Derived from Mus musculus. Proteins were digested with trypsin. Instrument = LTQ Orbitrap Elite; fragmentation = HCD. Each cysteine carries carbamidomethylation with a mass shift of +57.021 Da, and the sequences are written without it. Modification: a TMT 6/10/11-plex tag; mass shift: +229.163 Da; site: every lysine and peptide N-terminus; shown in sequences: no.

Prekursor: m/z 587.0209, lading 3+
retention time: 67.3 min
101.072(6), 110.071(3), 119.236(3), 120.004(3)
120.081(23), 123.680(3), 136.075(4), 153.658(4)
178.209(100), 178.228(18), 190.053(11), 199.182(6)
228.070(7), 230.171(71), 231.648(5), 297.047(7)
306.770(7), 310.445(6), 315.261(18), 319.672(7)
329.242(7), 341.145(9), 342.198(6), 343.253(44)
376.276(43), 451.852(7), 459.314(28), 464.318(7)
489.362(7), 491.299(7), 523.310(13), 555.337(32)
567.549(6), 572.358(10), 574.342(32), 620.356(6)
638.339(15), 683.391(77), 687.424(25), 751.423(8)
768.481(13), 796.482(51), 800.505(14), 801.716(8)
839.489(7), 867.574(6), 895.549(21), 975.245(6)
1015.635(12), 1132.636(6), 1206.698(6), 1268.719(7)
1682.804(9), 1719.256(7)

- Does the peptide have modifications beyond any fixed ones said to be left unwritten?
  Yes, as follows: oxidation on M10.

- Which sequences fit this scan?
  IPDQLVILDM(+15.99)K (confidence 0.99)

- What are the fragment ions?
  683.391 (b4), 230.171 (intact tag), 796.482 (b5), 343.253 (b1), 376.276 (y1), 574.342 (y3-CH4SO), 555.337 (b3), 459.314 (y2-CH4SO), 687.424 (y4-CH4SO), 895.549 (b6), 315.261 (a1), 638.339 (y3), 800.505 (y5-CH4SO), 768.481 (a5), 523.310 (y2), 341.145 (internal-PDQ), 751.423 (y4), 319.672 (y3++), 101.072 (imm(Q))